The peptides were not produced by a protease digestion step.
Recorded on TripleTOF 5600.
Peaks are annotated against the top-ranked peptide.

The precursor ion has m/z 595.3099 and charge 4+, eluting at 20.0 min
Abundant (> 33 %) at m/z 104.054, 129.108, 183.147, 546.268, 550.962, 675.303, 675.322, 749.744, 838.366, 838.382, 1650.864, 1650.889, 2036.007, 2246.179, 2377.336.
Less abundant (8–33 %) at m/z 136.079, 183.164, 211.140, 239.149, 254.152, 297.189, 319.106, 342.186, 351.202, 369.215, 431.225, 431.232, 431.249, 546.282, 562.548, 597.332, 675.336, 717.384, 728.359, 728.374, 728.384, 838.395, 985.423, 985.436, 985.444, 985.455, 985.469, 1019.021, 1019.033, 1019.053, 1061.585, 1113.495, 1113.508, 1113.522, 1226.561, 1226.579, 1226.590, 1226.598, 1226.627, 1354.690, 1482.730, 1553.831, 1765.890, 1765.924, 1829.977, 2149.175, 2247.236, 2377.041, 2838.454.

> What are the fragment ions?
y3 431.232; y4 546.268; y5 675.303; y6 838.366; y7 985.436; y8 1113.495; y9 1226.579; y10 1354.690; y12 1553.831; y13 1650.864; y13^3 550.962; y14 1765.890; y17^2 1019.021; y18^3 717.384; y19^3 749.744; y19^4 562.548; b3 342.186; b7 728.359; internal PISA 369.215; immonium M 104.054

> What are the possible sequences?
* MPISALDPAKKLQFYEDRQQ, near certain, 99%